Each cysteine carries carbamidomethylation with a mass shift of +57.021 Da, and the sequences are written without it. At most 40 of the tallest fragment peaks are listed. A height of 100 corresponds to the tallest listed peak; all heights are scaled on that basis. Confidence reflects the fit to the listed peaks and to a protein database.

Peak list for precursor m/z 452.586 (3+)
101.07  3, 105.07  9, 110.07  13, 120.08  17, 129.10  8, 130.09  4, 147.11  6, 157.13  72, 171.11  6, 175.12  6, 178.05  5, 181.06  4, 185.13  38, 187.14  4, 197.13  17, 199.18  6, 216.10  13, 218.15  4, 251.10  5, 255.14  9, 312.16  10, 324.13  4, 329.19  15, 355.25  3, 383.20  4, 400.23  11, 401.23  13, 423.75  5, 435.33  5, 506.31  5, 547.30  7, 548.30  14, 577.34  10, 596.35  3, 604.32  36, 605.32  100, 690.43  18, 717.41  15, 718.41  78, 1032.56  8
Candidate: [Gln->pyro-Glu]-QLVADHLLQHAK [90%]
Modifications: cyclisation to pyroglutamate on the N-terminus | Elemental formula: C61H98N18O17 | Bond coverage: 5 of 11 | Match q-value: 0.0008 | Stretches of unproven order: Q1-V3, A4-D5, H6-L7, L8-H10
Assignments:
- 101.07: imm. Q
- 110.07: imm. H
- 129.10: y1-H2O
- 130.09: y1-NH3
- 147.11: y1
- 197.13: a2
- 218.15: y2
- 324.13: internal ADH
- 423.75: y7++
- 596.35: y5
- 605.32: b11++
- 1032.56: y9

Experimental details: Proteins were digested with trypsin. The peptides were measured on Orbitrap Fusion. The software merged each recognised isotope cluster into one peak at charge 1.